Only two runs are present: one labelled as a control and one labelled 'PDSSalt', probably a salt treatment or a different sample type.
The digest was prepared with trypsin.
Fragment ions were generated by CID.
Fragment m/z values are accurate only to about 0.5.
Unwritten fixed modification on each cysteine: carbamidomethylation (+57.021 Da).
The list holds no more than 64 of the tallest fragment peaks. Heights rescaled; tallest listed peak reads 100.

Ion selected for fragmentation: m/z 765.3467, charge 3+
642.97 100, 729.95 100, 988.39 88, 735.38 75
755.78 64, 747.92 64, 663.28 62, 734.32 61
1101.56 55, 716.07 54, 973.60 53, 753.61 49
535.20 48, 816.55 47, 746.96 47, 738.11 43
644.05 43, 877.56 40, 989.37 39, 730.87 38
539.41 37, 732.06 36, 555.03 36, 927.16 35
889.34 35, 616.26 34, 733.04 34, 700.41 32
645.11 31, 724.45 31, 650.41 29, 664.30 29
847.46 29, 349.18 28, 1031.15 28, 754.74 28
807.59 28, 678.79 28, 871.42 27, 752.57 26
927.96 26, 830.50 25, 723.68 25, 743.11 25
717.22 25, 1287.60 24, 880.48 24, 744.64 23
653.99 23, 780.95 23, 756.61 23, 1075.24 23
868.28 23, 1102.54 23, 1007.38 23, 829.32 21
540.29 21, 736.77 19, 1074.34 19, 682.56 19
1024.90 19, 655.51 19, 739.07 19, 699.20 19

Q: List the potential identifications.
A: LCDQVSDAVLDACLAQDADSK
Reliability: very high

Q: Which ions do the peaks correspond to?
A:
- 988.39: b9
- 663.28: y6
- 734.32: y7
- 1101.56: b10
- 973.60: b18^2+
- 535.20: y5
- 816.55: b15^2+
- 989.37: b9 13C
- 889.34: b8 or y17^2+
- 616.26: b5
- 724.45: b13^2+
- 664.30: y6 13C
- 847.46: y8
- 349.18: y3
- 1031.15: b19^2+
- 807.59: b15-H2O^2+
- 871.42: b16-H2O^2+ or b8-H2O
- 1287.60: b12
- 880.48: b16^2+ or y17-H2O^2+
- 653.99: y12^2+
- 780.95: b14^2+
- 1102.54: b10 13C
- 1007.38: y9
- 829.32: y8-H2O
- 1074.34: b20^2+

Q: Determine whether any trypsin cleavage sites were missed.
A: None were missed.